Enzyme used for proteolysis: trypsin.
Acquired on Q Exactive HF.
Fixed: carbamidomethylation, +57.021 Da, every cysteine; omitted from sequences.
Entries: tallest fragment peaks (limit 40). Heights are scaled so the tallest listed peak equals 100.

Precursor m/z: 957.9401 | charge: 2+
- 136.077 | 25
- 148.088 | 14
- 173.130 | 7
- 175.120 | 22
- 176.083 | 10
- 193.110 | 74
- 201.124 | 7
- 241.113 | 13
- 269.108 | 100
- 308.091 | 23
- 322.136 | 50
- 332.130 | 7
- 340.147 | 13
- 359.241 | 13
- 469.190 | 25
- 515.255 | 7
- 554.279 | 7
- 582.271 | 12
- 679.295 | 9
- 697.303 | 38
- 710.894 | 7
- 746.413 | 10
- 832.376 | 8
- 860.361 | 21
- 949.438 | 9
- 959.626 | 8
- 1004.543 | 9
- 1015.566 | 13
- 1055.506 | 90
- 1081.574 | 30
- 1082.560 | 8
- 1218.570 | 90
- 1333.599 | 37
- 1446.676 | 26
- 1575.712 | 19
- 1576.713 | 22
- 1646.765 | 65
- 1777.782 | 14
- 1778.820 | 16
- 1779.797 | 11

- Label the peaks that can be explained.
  {"imm(Y)": 136.077, "y_1": 175.120, "a_2": 241.113, "b_2": 269.108, "b_3-H2O": 322.136, "internal-MAE": 332.130, "b_3": 340.147, "y_3": 359.241, "b_4": 469.190, "a_5": 554.279, "b_5": 582.271, "b_6-H2O": 679.295, "b_6": 697.303, "a_7": 832.376, "b_7": 860.361, "y_8": 1055.506, "y_9": 1218.570, "y_10": 1333.599, "y_11": 1446.676, "y_12": 1575.712, "y_12 13C": 1576.713, "y_13": 1646.765}

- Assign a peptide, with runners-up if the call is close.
  HMAELDYPCYFEIAR (firm, 99%)

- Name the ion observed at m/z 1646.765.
  The annotation at m/z 1646.765 is y_13, which stands for the last 13 residues (AELDYPCYFEIAR), charge 1+.

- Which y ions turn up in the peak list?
  y1, y3, y8, y9, y10, y11, y12 and y13.